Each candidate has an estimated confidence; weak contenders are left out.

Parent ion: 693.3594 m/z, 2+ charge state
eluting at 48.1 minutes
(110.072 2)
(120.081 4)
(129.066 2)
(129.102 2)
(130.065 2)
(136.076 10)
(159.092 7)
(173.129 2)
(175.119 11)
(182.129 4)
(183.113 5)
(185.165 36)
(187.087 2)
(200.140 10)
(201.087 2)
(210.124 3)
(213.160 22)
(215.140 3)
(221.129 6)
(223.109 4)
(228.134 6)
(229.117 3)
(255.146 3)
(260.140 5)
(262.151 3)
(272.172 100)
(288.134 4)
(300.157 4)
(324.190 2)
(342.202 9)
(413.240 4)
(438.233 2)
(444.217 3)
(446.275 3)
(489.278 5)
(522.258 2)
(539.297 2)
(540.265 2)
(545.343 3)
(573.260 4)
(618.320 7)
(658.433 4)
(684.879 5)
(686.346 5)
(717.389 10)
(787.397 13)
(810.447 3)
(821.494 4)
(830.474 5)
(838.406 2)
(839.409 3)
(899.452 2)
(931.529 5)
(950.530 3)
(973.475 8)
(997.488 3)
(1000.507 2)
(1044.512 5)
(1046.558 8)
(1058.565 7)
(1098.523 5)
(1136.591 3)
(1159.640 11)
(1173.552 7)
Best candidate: LVEAWTLEGDPR [99%]
Precursor mass error: +4.0 ppm
Cleavages seen: 9 of 11
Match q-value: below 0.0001
Source protein: site-specific DNA-methyltransferase (adenine-specific) (FRAAL0249, Q0RU18)
Protein positions: 703-714
Labelled peaks: 159.092 -> imm. W | 175.119 -> y1 | 185.165 -> a2 | 201.087 -> EA internal | 213.160 -> b2 | 215.140 -> TL internal | 229.117 -> VE internal | 255.146 -> y2-NH3 | 260.140 -> WT-CO internal | 272.172 -> y2 | 288.134 -> WT internal | 300.157 -> VEA internal | 324.190 -> b3-H2O | 342.202 -> b3 | 413.240 -> b4 | 444.217 -> y4 | 573.260 -> y5 | 686.346 -> y6 | 787.397 -> y7 | 973.475 -> y8 | 1044.512 -> y9 | 1173.552 -> y10

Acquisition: Material from Frankia alni ACN14a was analysed. Conditions of this sample: strain: ACN14a. Protease for the digest: trypsin. Instrument | Q Exactive.